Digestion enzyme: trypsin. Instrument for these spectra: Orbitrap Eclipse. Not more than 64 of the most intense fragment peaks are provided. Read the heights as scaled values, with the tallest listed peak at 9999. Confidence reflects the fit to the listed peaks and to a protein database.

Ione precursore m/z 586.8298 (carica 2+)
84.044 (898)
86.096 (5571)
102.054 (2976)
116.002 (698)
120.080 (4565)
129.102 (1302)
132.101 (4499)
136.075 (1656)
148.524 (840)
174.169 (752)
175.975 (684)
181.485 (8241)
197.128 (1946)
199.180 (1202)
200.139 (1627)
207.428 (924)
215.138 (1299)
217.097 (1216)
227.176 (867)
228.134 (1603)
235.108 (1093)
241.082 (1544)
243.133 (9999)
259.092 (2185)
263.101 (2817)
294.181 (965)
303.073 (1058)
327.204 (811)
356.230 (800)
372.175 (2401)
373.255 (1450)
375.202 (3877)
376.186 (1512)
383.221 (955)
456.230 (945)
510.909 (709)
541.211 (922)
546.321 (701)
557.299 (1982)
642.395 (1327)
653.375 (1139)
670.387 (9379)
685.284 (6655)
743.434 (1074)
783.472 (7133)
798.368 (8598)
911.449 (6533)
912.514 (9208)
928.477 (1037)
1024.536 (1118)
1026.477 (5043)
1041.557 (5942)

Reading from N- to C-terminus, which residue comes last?
Residue: leucine or isoleucine (L/I).

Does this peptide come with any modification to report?
No, none to report.

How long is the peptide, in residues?
Length: 11 residues.

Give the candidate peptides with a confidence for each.
KGGISNILEEL (prob. 99%)

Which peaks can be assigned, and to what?
imm. E-H2O = 84.04; imm. L/I = 86.10; imm. E = 102.05; y1+ = 132.10; internal-IL-CO = 199.18; internal-NI-CO = 200.14; internal-IL = 227.18; internal-NI = 228.13; internal-EE-H2O = 241.08; y2-H2O+ = 243.13; internal-EE = 259.09; b4+ = 356.23; y3-H2O+ = 372.18; b6+ = 557.30; a7+ = 642.40; b7+ = 670.39; b8+ = 783.47; b9+ = 912.51; b10-NH3+ = 1024.54; b10+ = 1041.56

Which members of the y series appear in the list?
y1.